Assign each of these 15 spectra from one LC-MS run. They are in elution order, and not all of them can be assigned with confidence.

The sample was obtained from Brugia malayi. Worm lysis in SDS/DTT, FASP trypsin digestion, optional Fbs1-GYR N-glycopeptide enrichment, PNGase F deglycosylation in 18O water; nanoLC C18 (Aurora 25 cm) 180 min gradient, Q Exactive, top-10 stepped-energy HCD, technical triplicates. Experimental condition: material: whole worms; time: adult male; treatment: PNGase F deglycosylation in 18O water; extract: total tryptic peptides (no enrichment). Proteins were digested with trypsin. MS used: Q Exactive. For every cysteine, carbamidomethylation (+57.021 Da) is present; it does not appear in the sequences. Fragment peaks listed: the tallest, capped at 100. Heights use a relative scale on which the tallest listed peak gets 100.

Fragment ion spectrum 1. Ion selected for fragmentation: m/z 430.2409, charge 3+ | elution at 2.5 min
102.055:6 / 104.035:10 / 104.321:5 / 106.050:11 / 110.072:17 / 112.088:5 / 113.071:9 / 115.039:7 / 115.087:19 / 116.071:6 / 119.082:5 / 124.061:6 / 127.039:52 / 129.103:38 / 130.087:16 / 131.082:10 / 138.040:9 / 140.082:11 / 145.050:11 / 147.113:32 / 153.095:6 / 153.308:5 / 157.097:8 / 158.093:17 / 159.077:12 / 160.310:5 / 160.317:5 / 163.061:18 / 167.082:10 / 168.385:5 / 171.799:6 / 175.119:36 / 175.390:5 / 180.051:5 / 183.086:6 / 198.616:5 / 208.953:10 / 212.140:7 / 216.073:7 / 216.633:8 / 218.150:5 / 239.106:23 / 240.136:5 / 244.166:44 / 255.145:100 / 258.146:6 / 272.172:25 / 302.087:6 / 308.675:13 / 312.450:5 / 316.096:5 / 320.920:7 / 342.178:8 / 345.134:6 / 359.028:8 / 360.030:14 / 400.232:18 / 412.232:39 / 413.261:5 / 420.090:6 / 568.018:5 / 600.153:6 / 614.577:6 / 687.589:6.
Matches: no peptide assigned

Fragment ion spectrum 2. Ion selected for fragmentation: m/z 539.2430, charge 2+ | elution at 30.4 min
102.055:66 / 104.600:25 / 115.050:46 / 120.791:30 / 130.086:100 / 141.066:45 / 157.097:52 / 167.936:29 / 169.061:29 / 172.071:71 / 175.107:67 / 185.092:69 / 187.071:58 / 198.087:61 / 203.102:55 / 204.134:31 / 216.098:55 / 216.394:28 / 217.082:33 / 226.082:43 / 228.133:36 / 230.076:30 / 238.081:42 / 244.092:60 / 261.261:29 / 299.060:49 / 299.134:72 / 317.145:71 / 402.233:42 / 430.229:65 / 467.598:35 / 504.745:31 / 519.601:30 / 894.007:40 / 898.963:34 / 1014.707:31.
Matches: no reliable match

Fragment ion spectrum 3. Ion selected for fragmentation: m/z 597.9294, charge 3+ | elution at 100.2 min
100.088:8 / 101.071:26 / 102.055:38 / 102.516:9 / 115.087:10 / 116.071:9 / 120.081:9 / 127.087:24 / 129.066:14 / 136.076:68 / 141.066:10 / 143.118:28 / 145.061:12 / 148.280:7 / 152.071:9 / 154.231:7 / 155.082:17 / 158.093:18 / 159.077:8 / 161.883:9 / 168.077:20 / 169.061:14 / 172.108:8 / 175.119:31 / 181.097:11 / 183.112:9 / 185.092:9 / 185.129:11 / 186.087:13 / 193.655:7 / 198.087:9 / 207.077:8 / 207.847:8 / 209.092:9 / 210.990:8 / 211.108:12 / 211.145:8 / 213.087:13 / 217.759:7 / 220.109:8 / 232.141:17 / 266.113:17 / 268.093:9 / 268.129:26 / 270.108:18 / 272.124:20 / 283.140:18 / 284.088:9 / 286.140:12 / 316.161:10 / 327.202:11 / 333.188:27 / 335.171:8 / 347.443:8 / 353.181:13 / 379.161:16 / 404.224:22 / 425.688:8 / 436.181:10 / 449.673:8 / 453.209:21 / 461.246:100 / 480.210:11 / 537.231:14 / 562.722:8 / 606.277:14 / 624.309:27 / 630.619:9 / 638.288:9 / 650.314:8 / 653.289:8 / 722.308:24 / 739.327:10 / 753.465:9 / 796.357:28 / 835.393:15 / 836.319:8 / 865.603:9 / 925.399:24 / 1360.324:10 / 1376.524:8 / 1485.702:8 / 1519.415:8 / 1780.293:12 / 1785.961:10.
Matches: none found

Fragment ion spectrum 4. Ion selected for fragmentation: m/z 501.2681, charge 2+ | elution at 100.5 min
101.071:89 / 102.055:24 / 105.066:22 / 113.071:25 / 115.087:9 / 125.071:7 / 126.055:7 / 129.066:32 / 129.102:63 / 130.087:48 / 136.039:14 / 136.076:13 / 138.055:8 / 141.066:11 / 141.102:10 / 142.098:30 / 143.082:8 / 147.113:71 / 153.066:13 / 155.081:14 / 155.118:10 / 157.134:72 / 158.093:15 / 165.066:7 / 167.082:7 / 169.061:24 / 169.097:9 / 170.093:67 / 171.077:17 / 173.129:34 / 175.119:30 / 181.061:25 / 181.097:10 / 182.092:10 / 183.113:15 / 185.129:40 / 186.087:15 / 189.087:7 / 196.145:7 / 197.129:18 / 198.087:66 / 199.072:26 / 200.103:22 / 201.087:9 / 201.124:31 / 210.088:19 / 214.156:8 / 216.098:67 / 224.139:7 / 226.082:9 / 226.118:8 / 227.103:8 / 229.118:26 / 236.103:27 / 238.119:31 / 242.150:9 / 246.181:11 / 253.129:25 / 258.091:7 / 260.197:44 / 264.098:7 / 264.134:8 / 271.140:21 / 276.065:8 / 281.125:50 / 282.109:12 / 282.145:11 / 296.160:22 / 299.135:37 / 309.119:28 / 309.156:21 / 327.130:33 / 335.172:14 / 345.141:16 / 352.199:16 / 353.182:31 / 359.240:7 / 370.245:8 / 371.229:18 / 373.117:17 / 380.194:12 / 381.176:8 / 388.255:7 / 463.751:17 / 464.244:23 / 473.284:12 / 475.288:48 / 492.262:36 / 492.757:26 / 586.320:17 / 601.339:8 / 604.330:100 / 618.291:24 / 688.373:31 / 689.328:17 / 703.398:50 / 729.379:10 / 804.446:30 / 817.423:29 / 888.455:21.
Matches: unidentified

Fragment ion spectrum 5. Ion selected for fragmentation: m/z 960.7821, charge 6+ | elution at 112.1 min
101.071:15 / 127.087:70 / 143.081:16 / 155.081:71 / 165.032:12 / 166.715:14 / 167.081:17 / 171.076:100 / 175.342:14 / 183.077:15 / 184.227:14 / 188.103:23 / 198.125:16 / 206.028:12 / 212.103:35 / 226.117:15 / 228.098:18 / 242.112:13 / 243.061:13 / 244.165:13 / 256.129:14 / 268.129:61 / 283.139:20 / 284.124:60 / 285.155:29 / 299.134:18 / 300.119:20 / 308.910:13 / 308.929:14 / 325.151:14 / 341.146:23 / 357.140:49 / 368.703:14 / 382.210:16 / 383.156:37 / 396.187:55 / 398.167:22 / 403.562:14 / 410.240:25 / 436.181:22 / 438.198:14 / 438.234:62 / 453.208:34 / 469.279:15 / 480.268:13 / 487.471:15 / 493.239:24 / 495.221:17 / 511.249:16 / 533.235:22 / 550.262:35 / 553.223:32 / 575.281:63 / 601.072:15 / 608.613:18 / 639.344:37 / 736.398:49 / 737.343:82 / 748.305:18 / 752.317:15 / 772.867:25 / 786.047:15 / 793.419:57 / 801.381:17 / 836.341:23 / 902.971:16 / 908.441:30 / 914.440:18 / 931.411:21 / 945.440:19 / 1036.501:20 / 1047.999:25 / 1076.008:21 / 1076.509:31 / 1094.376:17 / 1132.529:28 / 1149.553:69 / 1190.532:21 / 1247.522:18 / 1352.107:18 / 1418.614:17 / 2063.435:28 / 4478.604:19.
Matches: none found

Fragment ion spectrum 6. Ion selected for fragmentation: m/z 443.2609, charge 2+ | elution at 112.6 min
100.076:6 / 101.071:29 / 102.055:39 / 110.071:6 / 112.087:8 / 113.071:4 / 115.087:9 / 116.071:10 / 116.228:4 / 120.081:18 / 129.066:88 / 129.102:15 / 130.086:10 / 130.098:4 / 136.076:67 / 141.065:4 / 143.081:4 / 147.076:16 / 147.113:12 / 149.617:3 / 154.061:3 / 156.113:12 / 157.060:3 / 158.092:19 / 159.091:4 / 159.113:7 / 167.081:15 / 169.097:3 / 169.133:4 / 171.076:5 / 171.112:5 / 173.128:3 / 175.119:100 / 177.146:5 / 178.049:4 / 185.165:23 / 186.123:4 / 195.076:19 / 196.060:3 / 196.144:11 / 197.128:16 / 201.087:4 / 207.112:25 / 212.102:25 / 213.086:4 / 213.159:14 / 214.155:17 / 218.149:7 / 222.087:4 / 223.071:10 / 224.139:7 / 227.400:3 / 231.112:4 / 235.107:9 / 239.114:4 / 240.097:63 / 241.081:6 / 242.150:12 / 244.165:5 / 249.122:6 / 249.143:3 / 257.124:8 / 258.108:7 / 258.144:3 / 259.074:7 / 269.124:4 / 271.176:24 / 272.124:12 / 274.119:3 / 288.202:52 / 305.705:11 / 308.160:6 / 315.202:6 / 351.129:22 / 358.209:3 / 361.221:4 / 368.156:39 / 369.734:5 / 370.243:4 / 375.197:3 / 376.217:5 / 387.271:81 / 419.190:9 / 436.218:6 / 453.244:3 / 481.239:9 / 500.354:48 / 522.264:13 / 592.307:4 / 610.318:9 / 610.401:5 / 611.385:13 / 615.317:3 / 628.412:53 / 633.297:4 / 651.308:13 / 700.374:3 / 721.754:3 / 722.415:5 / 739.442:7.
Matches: unidentified

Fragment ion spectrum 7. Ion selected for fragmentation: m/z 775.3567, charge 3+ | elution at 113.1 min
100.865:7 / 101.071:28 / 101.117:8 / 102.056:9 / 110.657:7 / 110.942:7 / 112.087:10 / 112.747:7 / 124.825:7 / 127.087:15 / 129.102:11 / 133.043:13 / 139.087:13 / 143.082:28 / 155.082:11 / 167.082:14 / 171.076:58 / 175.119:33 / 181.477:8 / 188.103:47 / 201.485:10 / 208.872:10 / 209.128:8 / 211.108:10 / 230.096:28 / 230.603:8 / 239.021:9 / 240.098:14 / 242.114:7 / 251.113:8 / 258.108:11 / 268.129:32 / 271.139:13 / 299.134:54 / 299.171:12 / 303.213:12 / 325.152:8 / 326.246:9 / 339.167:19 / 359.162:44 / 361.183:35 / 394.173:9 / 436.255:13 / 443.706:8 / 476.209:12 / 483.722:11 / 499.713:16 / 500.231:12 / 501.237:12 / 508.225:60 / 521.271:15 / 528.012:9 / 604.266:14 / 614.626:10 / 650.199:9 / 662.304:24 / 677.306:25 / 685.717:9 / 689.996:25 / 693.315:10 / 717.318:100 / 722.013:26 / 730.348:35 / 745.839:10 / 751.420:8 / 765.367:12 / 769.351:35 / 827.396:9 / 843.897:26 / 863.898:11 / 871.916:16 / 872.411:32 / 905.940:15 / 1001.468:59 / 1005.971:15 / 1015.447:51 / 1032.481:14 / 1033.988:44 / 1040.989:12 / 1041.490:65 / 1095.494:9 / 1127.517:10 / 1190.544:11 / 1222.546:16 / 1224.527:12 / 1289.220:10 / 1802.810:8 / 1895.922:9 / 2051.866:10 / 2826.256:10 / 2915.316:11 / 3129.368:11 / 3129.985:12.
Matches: no confident match

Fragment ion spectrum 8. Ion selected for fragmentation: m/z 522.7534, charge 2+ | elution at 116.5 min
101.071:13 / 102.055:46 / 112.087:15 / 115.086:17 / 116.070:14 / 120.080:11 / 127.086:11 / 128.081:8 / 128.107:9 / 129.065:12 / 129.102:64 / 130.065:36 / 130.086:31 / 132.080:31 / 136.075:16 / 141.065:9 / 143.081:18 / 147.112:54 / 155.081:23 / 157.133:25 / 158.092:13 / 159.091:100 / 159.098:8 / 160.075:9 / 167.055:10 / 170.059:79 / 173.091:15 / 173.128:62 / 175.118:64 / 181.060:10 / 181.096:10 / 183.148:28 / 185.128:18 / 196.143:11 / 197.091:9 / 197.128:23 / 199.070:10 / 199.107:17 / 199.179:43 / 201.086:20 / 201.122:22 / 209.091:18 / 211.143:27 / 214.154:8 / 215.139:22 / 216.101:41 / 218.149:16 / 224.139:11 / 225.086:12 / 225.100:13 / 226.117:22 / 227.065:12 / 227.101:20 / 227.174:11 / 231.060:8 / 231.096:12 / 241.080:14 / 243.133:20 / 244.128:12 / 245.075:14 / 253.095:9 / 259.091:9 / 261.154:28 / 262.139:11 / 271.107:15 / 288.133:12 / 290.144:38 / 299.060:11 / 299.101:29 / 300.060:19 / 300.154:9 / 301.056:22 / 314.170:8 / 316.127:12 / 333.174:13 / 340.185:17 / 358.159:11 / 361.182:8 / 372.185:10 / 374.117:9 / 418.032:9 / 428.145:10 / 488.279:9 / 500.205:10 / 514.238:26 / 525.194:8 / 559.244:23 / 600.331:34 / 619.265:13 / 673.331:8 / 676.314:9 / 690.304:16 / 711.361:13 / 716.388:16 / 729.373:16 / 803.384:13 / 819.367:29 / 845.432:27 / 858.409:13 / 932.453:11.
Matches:
1) WEEPLENK	0.85
Modifications: none
Chemical formula: C47H69N11O16
Monoisotopic mass: 1043.4924 Da
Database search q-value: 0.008
Protein: non-specific serine/threonine protein kinase (bma-unc-22, A0A0K0JSP5)
Residues: 726-733
Order not fixed by the main ion series: P4-E6
Peak identities: immonium E at 102.055, y1-H2O at 129.102, y1-NH3 at 130.086, y1 at 147.112, immonium W at 159.091, y2-NH3 at 244.128, y2 at 261.154, a2 at 288.133, b2 at 316.127, y3-H2O at 372.185, prec-NH3²⁺ at 514.238, y5 at 600.331, y6-H2O at 711.361, y6 at 729.373, y7 at 858.409

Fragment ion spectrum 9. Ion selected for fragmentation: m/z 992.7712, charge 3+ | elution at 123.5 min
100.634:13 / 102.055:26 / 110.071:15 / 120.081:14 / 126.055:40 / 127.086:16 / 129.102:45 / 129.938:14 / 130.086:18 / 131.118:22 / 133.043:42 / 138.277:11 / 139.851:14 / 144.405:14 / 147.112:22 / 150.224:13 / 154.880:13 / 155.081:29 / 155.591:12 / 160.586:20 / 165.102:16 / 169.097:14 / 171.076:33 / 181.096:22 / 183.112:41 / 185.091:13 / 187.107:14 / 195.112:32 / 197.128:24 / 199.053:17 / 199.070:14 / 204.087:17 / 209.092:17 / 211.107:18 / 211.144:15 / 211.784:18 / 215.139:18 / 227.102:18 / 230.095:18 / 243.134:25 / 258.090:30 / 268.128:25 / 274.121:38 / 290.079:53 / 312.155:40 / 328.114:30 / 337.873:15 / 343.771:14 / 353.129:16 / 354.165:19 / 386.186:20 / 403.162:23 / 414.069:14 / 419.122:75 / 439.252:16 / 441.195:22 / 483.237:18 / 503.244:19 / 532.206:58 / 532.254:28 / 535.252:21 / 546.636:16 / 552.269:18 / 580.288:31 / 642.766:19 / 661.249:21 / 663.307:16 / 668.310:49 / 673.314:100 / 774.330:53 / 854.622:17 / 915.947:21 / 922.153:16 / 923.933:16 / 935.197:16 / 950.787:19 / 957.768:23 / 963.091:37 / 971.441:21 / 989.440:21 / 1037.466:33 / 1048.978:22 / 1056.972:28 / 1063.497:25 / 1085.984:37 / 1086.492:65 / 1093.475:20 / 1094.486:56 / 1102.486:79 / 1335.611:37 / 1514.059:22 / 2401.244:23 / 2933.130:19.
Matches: no reliable match

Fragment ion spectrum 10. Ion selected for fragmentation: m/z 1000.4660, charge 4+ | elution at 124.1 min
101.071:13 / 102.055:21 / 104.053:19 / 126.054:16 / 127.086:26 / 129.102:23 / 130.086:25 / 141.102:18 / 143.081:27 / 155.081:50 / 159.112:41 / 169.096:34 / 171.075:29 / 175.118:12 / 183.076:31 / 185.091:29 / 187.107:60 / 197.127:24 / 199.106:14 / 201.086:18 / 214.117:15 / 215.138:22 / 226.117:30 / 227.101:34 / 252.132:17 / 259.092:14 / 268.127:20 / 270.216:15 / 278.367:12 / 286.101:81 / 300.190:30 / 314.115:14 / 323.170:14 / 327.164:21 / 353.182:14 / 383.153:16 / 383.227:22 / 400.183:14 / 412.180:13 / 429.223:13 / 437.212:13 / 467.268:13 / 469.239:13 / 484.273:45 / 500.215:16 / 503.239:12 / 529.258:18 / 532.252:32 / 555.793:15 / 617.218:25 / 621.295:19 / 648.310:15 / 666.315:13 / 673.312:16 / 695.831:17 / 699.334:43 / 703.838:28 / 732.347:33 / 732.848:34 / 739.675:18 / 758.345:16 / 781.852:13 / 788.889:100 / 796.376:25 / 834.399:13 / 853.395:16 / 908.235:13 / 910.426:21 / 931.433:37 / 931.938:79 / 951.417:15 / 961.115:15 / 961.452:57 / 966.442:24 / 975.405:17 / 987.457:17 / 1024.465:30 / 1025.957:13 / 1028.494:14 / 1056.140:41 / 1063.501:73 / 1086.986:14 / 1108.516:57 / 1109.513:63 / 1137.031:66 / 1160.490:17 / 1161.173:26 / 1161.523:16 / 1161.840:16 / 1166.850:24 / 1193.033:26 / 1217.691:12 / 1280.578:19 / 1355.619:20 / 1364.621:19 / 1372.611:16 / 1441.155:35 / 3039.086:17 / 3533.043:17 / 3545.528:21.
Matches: not identified

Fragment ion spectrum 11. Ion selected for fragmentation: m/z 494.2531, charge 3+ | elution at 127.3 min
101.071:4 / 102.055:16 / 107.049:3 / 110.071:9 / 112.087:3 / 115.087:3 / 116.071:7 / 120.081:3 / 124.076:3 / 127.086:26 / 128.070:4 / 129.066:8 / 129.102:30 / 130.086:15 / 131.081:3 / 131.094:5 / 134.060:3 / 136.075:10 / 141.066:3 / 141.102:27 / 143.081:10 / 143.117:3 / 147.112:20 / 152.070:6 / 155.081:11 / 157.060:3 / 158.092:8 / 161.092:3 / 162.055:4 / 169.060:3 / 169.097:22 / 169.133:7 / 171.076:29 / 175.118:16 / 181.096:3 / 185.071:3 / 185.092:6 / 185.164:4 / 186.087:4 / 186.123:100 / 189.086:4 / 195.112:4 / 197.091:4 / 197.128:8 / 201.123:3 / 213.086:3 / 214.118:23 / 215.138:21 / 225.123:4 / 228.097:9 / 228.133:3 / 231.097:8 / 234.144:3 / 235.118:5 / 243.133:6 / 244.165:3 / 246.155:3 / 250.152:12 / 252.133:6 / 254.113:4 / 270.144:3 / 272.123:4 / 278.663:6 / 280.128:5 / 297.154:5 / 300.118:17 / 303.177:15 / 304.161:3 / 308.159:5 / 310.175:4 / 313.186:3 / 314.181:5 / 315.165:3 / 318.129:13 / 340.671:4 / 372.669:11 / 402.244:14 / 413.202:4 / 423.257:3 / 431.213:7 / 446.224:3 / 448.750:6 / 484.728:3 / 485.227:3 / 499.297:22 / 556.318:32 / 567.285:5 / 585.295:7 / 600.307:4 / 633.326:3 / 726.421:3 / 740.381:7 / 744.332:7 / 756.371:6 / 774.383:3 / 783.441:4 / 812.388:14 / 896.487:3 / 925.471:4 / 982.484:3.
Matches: unknown

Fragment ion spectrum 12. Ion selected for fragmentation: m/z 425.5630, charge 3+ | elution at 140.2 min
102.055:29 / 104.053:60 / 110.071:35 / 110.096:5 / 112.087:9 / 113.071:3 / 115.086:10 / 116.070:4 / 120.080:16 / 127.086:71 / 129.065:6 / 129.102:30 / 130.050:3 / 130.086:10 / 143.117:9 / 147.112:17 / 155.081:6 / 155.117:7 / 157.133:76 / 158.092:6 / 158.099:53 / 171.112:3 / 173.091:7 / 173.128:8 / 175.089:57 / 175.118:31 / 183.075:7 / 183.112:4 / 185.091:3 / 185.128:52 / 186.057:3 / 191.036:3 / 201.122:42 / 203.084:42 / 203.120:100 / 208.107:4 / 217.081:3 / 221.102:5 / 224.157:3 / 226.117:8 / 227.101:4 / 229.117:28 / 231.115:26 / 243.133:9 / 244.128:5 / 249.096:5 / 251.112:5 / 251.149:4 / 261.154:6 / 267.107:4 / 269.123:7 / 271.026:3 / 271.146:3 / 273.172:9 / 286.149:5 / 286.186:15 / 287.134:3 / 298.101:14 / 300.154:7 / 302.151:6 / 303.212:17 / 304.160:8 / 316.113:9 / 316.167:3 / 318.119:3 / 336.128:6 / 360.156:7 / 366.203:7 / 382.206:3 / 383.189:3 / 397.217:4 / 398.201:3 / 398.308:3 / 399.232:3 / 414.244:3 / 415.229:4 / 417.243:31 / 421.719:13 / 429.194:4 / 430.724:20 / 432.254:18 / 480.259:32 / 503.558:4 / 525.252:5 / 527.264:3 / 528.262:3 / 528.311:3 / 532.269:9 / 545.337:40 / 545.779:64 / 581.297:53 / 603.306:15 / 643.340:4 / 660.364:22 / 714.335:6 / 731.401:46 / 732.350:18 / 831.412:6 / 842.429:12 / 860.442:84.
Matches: unidentified

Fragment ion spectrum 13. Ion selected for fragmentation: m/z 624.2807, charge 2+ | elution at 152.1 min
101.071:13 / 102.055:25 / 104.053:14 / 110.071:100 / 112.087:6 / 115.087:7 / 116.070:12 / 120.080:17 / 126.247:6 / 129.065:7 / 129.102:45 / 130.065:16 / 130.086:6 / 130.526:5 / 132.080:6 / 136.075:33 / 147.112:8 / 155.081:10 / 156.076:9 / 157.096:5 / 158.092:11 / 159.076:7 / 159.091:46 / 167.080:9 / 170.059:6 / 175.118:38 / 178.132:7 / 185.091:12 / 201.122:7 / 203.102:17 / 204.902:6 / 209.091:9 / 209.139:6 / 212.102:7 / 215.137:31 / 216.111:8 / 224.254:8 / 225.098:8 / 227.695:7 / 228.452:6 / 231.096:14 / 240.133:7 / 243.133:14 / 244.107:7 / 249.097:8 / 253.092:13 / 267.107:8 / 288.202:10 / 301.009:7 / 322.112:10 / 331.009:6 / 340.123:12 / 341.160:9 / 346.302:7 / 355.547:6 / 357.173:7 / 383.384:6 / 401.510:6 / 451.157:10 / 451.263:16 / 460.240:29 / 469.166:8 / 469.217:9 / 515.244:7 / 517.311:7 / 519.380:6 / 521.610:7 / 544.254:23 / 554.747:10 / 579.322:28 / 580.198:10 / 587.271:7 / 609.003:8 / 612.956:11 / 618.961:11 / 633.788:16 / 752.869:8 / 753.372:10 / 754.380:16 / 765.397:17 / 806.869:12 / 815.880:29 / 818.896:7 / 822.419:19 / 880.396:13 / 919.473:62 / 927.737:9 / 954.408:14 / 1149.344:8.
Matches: unassigned

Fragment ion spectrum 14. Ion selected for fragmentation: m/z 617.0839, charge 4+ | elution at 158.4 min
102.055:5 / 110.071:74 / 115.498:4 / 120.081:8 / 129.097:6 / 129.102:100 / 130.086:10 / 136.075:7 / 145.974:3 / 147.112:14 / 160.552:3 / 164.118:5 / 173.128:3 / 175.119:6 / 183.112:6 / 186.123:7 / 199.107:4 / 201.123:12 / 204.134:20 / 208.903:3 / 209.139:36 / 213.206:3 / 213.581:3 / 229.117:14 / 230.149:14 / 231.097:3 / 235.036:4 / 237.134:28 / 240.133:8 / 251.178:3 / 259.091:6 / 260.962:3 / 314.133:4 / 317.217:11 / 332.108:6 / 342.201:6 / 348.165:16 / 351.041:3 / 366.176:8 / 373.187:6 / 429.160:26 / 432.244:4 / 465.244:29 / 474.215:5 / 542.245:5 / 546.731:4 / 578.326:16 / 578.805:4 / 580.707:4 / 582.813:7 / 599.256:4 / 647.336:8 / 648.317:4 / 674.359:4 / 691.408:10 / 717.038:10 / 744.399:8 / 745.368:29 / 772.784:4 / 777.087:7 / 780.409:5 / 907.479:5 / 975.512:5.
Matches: unidentified

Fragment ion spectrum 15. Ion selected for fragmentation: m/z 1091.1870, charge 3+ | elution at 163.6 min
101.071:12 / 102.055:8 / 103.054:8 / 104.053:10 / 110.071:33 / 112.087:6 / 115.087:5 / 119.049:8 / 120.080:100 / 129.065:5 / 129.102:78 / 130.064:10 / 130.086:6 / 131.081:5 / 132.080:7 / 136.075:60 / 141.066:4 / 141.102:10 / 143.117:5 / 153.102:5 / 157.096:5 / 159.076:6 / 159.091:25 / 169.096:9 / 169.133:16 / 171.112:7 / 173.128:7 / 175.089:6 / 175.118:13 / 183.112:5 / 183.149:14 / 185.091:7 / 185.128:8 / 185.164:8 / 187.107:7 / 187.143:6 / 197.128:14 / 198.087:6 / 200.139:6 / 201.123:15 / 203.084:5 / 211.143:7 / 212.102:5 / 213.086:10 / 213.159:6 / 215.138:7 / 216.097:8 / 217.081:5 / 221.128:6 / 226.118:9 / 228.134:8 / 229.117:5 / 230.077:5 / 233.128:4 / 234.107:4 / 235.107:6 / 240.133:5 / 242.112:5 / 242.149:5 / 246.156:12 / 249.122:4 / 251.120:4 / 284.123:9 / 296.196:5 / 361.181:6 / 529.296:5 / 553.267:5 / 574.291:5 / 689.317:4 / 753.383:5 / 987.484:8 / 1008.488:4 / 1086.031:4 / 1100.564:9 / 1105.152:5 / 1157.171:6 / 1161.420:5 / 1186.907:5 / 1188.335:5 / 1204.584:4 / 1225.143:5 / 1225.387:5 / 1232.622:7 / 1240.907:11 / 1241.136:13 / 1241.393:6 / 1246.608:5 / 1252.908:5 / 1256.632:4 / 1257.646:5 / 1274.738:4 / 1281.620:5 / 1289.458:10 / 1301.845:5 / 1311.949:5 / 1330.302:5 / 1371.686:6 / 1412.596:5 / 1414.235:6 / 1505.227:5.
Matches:
1) VGAETESIFTDDFFNDLNGVLNALDNVDAR	0.90
Modifications: none
Chemical formula: C142H215N37O52
Monoisotopic mass: 3270.5317 Da
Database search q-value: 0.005
Order not fixed by the main ion series: V1-G2, E4-V20, N22-L24, N26-V27
Peak identities: immonium E at 102.055, immonium R-NH3 at 112.087, immonium F at 120.080, a2 at 129.102, b2 at 157.096, y1 at 175.118, a3 at 200.139, b3 at 228.134, y2 at 246.156, y3 at 361.181, y5 at 574.291, y6 at 689.317, y9 at 987.484, y10 at 1100.564